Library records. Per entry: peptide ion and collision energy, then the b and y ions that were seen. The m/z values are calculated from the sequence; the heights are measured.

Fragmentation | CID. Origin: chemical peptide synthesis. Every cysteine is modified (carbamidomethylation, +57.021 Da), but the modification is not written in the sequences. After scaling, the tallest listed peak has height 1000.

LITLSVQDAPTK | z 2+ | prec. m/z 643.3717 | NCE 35
227.175, 273 [b2+]
248.160, 28 [y2+]
328.223, 198 [b3+]
330.172, 8 [y6++]
345.213, 613 [y3+]
416.250, 294 [y4+]
423.222, 219 [y8++]
441.307, 103 [b4+]
479.764, 21 [y9++]
528.339, 100 [b5+]
530.288, 616 [y10++]
531.277, 267 [y5+]
586.830, 30 [y11++]
627.408, 123 [b6+]
659.336, 373 [y6+]
755.466, 87 [b7+]
758.404, 323 [y7+]
845.436, 873 [y8+]
870.493, 201 [b8+]
941.530, 244 [b9+]
958.520, 271 [y9+]
1038.583, 6 [b10+]
1059.568, 1000 [y10+]
1139.631, 54 [b11+]
1172.652, 6 [y11+]

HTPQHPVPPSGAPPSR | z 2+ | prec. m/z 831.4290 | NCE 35
239.114, 25 [b2+]
336.167, 2 [b3+]
359.204, 5 [y3+]
384.704, 2 [y8++]
456.257, 159 [y4+]
464.225, 50 [b4+]
496.259, 2 [b9++]
527.294, 12 [y5+]
531.291, 20 [y11++]
539.775, 22 [b10++]
584.315, 84 [y6+]
599.820, 154 [y12++]
601.284, 219 [b5+]
652.331, 1 [b13++]
663.849, 5 [y13++]
671.347, 10 [y7+]
698.337, 17 [b6+]
762.900, 366 [y15++]
768.400, 113 [y8+]
797.405, 355 [b7+]
865.453, 883 [y9+]
894.458, 1 [b8+]
964.521, 42 [y10+]
1061.574, 1000 [y11+]
1078.543, 8 [b10+]
1135.564, 6 [b11+]
1198.633, 198 [y12+]
1206.601, 92 [b12+]
1303.654, 8 [b13+]
1326.691, 25 [y13+]
1423.744, 285 [y14+]
1487.739, 21 [b15+]
1524.792, 3 [y15+]

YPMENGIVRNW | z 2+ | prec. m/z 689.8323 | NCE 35
205.097, 109 [y1+]
261.123, 29 [b2+]
319.140, 19 [y2+]
344.200, 45 [y5++]
392.164, 17 [b3+]
475.241, 133 [y3+]
494.254, 15 [y8++]
521.206, 57 [b4+]
530.766, 101 [b9++]
574.310, 272 [y4+]
587.787, 1000 [b10++]
608.301, 322 [y10++]
635.249, 39 [b5+]
692.271, 1 [b6+]
744.415, 87 [y6+]
805.355, 23 [b7+]
858.458, 127 [y7+]
904.423, 31 [b8+]
987.501, 108 [y8+]
1060.524, 59 [b9+]
1118.541, 82 [y9+]
1174.567, 704 [b10+]
1215.594, 11 [y10+]